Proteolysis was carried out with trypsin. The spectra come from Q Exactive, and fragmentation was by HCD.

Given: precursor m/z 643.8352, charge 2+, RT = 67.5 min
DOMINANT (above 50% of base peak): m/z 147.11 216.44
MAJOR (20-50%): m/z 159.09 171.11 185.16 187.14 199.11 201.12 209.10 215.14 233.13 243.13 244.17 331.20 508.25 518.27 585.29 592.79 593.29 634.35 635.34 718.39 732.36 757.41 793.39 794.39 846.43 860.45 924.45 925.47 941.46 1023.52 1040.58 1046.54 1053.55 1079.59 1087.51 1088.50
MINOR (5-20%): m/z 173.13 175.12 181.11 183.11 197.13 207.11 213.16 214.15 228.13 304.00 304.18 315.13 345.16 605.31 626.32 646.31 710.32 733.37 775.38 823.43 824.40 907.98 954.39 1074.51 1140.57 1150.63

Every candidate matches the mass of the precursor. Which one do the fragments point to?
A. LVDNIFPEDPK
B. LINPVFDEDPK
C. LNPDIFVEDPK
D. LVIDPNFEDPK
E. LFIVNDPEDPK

Pick A, LVDNIFPEDPK. Matched b and y fragment ions: 7 for A, 3 for B, 4 for C, 5 for D and 4 for E.

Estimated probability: 99%
Labelled peaks: 147.11: y1, 185.16: a2, 213.16: b2, 244.17: y2, 585.29: y5, 732.36: y6, 941.46: y8-H2O, 1074.51: y9, 1140.57: b10